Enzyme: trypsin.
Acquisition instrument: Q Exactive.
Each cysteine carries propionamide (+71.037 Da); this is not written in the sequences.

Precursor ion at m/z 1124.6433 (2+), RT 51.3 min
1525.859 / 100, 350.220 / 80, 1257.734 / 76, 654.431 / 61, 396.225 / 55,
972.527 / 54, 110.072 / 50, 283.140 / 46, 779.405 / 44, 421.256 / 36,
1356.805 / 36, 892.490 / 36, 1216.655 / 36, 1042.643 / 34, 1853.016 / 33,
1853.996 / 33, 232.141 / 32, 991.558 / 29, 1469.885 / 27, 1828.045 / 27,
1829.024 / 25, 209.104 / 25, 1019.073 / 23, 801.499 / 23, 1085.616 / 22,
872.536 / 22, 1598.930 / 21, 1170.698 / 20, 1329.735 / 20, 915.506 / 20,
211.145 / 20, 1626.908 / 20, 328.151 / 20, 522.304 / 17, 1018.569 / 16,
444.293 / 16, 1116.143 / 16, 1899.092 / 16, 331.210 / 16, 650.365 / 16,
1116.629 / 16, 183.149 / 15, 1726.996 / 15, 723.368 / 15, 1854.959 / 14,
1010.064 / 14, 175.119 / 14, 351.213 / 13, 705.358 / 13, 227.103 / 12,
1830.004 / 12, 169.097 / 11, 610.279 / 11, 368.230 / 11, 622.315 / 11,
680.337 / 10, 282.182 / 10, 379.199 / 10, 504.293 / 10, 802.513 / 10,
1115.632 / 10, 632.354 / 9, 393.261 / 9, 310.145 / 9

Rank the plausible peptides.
{"VLHATQELVSQGLAFPILVGR": 0.99}

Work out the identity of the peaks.
b_3 (350.220), y_12 (1257.734), y_6 (654.431), imm H (110.072), b_7 (779.405), b_4 (421.256), y_13 (1356.805), b_8 (892.490), y_10 (1042.643), y_2 (232.141), b_9 (991.558), y_14 (1469.885), y_17 (1828.045), HA internal (209.104), y_19 2+ isotope (1019.073), y_7 (801.499), y_8 (872.536), y_15 (1598.930), y_11 (1170.698), PI internal (211.145), b_5 (522.304), y_19 2+ (1018.569), y_4 (444.293), precursor-NH3 2+ (1116.143), y_3 (331.210), b_6 (650.365), PI-CO internal (183.149), y_16 (1726.996), y_19-NH3 2+ (1010.064), y_1 (175.119), b_5-H2O (504.293), precursor-H2O 2+ (1115.632), b_6-H2O (632.354), a_4 (393.261)

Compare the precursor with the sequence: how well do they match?
Computed m/z 1124.6442, giving -0.8 ppm error.

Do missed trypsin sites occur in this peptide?
No, none.